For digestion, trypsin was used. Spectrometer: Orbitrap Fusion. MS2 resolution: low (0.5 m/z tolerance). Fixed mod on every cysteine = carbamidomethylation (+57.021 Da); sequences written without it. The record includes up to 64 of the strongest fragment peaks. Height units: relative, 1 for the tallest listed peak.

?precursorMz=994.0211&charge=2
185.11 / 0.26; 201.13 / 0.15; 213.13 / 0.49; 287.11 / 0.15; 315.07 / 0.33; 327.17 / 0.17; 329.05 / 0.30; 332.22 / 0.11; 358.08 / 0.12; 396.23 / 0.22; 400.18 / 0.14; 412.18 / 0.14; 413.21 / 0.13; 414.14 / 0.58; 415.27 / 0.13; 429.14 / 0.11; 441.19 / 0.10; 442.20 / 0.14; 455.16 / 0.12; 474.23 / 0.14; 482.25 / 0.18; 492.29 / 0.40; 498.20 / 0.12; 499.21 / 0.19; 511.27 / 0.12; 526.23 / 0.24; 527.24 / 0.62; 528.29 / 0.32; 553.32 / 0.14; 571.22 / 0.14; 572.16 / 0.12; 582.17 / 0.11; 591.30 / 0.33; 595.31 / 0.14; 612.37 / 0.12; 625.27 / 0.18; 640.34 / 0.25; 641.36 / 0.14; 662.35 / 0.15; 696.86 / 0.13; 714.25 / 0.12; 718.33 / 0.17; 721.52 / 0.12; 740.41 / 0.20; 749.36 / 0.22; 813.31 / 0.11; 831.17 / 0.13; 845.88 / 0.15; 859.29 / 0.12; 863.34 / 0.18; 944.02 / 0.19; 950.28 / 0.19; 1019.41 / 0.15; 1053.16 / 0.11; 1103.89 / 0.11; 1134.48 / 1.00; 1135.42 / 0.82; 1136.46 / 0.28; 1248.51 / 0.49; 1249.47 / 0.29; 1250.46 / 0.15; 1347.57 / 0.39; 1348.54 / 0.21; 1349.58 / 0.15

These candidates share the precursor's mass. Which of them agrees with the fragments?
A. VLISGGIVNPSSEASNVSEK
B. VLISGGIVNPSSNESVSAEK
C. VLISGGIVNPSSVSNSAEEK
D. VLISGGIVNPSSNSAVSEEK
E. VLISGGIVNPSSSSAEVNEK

The answer is D.

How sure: near certain
Peak annotations:
1134.48: y11
1135.42: y11 iso1
527.24: b6
213.13: b2
1248.51: y12
492.29: y4
1347.57: y13
591.30: y5
1249.47: y12 iso1
185.11: a2
640.34: b7
749.36: y7
1348.54: y13 iso1
950.28: y9
499.21: a6
863.34: y8
662.35: y6
1019.41: y10-H2O
442.20: a5
641.36: b7 iso1
413.21: b4
612.37: a7